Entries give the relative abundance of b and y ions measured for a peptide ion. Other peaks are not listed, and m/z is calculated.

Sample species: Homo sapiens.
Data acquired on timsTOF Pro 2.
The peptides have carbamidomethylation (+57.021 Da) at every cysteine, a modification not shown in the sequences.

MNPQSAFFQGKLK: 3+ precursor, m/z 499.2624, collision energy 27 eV
445.313|100 y4+
513.293|63 y9++
573.372|41 y5+
577.322|30 y10++
625.848|56 y11++
682.870|49 y12++
720.440|23 y6+
867.509|36 y7+
938.546|42 y8+
1025.578|23 y9+
1153.636|19 y10+

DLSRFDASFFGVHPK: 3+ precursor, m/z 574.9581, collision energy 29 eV
244.166|20 y2+
342.695|35 y6++
367.677|35 b6++
381.224|29 y3+
403.196|37 b7++
416.229|19 y7++
446.712|29 b8++
459.745|31 y8++
472.251|23 b4+
480.293|17 y4+
520.246|15 b9++
537.314|100 y5+
619.320|18 b5+
622.291|25 b11++
684.383|83 y6+
704.362|19 y12++
734.347|33 b6+
747.878|29 y13++
805.384|41 b7+
831.451|17 y7+
892.416|48 b8+
918.483|36 y8+
989.520|28 y9+
1039.484|28 b9+
1186.553|11 b10+
1243.574|7 b11+
1342.643|2 b12+

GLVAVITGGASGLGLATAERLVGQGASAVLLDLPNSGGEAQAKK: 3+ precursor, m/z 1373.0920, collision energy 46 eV
270.181|100 b3+
440.287|78 b5+
1199.638|77 y12+
1314.665|90 y13+
1459.819|12 b32++

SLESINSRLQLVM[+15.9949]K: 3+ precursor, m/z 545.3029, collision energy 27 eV
294.148|32 y2+
330.166|47 b3+
393.217|35 y3+
417.198|26 b4+
495.792|27 y8++
552.813|100 y9++
609.355|23 y10++
652.871|100 y11++
717.393|87 y12++
747.443|15 y6+
773.935|31 y13++
903.544|16 y7+
1104.619|20 y9+

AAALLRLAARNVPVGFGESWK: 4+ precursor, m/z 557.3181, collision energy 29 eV
333.192|40 y2+
377.182|6 y6++
561.349|41 b11++
606.288|42 y5+
610.883|100 b12++
737.454|59 b15++
753.357|33 y6+
810.378|24 y7+
1006.499|11 y9+

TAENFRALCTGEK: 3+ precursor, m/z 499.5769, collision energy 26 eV
276.155|10 y2+
302.135|15 b3+
333.177|9 y3+
434.225|16 y4+
467.742|1 y8++
541.277|24 y9++
594.255|10 y5+
598.298|17 y10++
662.819|100 y11++
698.338|57 y12++
707.339|8 y6+
778.376|8 y7+
790.384|7 b7+
903.468|2 b8+
934.477|3 y8+
1063.499|1 b9+
1221.568|5 b11+

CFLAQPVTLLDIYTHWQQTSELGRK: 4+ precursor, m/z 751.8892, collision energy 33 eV
308.106|75 b2+
360.235|62 y3+
421.190|98 b3+
459.754|60 y8++
492.228|83 b4+
602.362|66 y5+
620.286|83 b5+
685.352|100 y11++
689.394|97 y6+
735.876|75 y12++
790.442|70 y7+
816.407|16 b7+
817.408|70 y13++
917.455|93 b8+
918.500|70 y8+
931.463|73 y15++
988.005|75 y16++
1030.539|36 b9+
1044.547|28 y17++
1046.559|43 y9+
1095.071|63 y18++
1193.132|44 y20++
1369.697|30 y11+
1470.745|40 y12+

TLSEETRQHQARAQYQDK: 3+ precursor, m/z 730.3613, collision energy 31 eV
262.140|79 y2+
945.464|63 b8+
964.472|100 b16++
979.496|92 y8+
987.972|80 y16++
1021.986|49 b17++

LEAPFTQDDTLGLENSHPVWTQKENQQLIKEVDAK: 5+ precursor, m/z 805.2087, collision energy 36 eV
218.150|85 y2+
243.134|100 b2+
314.171|66 b3+
333.177|53 y3+
345.195|54 y6++
558.292|67 b5+
659.340|69 b6+
689.383|32 y6+
707.880|91 y12++
787.398|42 b7+
802.467|40 y7+
915.551|36 y8+
1017.452|76 b9+
1032.997|36 b19++
1043.609|59 y9+
1077.581|66 y18++
1118.500|39 b10+
1231.584|68 b11+
1288.606|23 b12+
1311.170|8 y22++
1396.222|69 y24++

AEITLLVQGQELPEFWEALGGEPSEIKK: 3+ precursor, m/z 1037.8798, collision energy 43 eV
275.208|62 y2+
314.171|62 b3+
415.219|59 b4+
528.303|90 b5+
529.298|74 y10++
564.817|14 y11++
629.338|45 y12++
641.387|58 b6+
701.419|46 y6+
722.378|55 y13++
740.455|99 b7+
830.462|55 y7+
868.514|62 b8+
887.483|37 y8+
908.959|25 y16++
925.535|29 b9+
944.505|41 y9+
965.501|45 y17++
1053.594|28 b10+
1057.589|12 y10+
1094.052|58 y19++
1122.563|100 y20++
1128.626|30 y11+
1182.636|45 b11+
1186.592|56 y21++
1236.126|58 y22++
1257.668|50 y12+
1292.668|75 y23++
1295.721|41 b12+
1349.210|42 y24++
1399.734|44 y25++
1456.276|24 y26++

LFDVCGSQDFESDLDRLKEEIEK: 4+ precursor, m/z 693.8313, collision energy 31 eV
261.160|56 b2+
376.187|91 b3+
475.255|66 b4+
580.320|39 y9++
635.286|24 b5+
636.862|5 y10++
647.325|25 y5+
692.307|45 b6+
694.375|53 y11++
737.891|27 y12++
779.339|27 b7+
802.412|44 y13++
875.947|68 y14++
907.398|33 b8+
933.460|30 y15++
997.489|40 y16++
1022.425|30 b9+
1069.516|100 y18++
1149.531|41 y19++
1199.066|43 y20++
1256.579|54 y21++